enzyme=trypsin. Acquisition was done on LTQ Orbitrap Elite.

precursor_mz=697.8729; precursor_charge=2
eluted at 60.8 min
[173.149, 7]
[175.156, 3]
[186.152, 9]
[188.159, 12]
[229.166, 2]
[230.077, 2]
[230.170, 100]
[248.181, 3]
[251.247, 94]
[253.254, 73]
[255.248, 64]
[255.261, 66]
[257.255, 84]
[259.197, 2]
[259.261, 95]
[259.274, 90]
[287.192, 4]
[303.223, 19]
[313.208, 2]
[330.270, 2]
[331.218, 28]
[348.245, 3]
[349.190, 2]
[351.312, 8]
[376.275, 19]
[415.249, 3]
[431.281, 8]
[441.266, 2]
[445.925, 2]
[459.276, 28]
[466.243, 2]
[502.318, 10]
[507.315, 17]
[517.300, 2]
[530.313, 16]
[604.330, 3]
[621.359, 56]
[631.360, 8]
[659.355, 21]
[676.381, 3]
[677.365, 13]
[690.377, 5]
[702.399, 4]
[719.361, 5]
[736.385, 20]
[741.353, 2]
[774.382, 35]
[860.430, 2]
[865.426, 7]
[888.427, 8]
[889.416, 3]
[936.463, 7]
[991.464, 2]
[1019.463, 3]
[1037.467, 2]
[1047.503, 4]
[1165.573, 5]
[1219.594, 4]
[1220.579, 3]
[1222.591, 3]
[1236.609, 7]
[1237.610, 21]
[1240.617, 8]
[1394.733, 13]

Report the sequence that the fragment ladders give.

For the precursor at m/z 697.8729 in charge state 2+, the neutral mass is 1393.731 Da.

y ions in order from the C-terminus, measured from water plus a proton (19.018):
y1 376.275: +357.257 = K(+229.16)
y2 507.315: +131.040 = M
y3 621.359: +114.044 = N
y4 736.385: +115.026 = a mass that would fit D
y5 865.426: +129.041 = E
y6 936.463: +71.037 = A
Difference between MH+ and the last y ion: 458.28 = maybe Q + T, after taking off the terminal +229.16; order not shown

b ladder (N-terminus first), start = proton (1.007):
b1 331.218: +330.211 = T with the terminal +229.16
b2 459.276: +128.058 = Q
b3 530.313: +71.037 = A
b4 659.355: +129.042 = E
b5 774.382: +115.027 = a mass that would fit D
b6 888.427: +114.045 = N
b7 1019.463: +131.036 = M
What is left from the last b ion to MH+ less water: 357.26 = K(+229.16)

Partial sequence: [+229.1629]-TQAE[115.027]NMK[+229.1629].

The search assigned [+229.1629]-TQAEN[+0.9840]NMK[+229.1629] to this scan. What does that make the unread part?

115.027: N[+0.9840], 115.027 by calculation
Whole peptide: calculated 1393.728 Da, measured 1393.731.

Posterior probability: 0.99
Fragment assignments:
230.170: whole tag
303.223: a1
331.218: b1
376.275: y1
431.281: a2
441.266: b2-H2O
459.276: b2
502.318: a3
507.315: y2
530.313: b3
604.330: y3-NH3
621.359: y3
631.360: a4
659.355: b4
719.361: y4-NH3
736.385: y4
774.382: b5
860.430: a6
865.426: y5
888.427: b6
936.463: y6
991.464: a7
1019.463: b7
1047.503: y7-NH3
1394.733: precursor